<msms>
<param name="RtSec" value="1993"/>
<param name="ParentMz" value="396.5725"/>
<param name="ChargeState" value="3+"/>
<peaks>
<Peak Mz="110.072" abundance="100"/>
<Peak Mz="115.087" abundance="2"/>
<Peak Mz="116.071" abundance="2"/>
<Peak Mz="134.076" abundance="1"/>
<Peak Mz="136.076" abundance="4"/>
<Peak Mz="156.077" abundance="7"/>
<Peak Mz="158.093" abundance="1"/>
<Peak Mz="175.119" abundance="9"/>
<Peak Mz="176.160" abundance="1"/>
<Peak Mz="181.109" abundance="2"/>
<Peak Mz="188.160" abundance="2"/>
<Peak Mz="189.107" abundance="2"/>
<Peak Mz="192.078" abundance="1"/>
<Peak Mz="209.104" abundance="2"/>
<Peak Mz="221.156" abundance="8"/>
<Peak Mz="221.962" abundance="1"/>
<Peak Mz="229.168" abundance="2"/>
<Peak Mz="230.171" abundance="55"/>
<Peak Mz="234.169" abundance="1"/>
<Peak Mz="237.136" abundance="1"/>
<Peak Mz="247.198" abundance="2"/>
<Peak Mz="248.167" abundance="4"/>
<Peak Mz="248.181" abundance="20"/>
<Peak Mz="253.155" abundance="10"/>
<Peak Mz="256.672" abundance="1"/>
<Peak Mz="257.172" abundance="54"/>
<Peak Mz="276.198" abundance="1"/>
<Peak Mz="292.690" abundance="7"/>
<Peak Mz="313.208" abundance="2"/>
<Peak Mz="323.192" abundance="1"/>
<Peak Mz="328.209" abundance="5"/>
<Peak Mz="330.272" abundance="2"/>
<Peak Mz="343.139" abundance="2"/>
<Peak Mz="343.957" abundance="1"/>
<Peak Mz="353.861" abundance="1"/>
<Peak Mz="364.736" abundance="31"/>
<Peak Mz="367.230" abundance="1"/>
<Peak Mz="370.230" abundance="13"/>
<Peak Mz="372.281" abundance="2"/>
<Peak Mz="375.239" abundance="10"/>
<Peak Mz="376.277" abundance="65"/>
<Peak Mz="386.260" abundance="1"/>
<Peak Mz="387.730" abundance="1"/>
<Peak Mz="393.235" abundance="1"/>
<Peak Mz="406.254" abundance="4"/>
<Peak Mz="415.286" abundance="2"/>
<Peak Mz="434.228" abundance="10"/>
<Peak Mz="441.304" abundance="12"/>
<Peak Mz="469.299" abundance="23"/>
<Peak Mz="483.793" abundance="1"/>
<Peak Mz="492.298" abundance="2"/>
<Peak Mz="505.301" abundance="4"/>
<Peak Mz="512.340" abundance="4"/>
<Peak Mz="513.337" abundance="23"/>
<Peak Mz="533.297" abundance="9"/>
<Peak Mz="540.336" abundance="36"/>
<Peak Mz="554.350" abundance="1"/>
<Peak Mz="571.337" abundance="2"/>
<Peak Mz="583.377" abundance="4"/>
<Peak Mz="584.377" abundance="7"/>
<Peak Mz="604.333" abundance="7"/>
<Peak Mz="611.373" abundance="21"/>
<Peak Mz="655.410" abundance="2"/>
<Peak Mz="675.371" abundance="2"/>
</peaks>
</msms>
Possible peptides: {"(tmt)-M(ox)GVAAHK(tmt)": "99%"}
PTMs: a TMT 6/10/11-plex tag on the N-terminus, oxidation on M1 and a TMT 6/10/11-plex tag on K7
Molecular formula: C46[13C]8H92N12[15N]2O13S
Theoretical neutral mass: 1186.6898 Da
Mass error: +4.9 ppm
Intensity explained: 74%
Bonds covered: 6 of 6
Measured neutral mass: 1186.696 Da
Order not shown by the fragments: none
Peak labels:
imm(H)	110.072
int(AH-CO)	181.109
int(AH)	209.104
cleaved tag	230.171
y2 2+	257.172
y3 2+	292.690
y4 2+	328.209
b2-CH4SO	370.230
precursor-CH4SO 3+	375.239
y1	376.277
y6 2+	406.254
b2	434.228
b3-CH4SO	469.299
a3	505.301
y2	513.337
b3	533.297
b4-CH4SO	540.336
y3	584.377
b4	604.333
b5-CH4SO	611.373
y4	655.410
b5	675.371

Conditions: The digestion used trypsin. Instrument = Q Exactive HF.